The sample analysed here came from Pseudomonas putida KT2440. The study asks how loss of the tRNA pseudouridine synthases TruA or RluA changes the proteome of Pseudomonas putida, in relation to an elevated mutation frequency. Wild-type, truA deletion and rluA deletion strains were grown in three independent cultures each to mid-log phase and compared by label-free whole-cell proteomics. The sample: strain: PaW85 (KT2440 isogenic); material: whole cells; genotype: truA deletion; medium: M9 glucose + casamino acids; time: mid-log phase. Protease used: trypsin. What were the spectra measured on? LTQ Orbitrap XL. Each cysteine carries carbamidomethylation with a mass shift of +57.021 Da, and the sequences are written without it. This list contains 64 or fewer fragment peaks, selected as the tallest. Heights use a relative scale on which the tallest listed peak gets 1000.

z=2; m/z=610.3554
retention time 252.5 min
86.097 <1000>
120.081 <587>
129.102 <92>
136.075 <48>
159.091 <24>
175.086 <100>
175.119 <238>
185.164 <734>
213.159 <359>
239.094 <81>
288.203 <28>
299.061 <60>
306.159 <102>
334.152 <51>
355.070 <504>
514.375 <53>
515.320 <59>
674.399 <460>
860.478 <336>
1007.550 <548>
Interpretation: LVFWCLLIR (99%)
PTMs: only the fixed ones
Formula: C60H94N14O11S
Precursor error: +1.3 ppm
Bonds covered: 6 of 8
Species: Pseudomonas putida
Observed mass: 1218.696 Da
Peak assignments:
  175.119 y(1)
  288.203 y(2)
  514.375 y(4)
  674.399 y(5)
  860.478 y(6)
  1007.550 y(7)
  213.159 b(2)
  185.164 a(2)
  306.159 internal FW-CO
  334.152 internal FW
  86.097 L/I immonium
  120.081 F immonium
  159.091 W immonium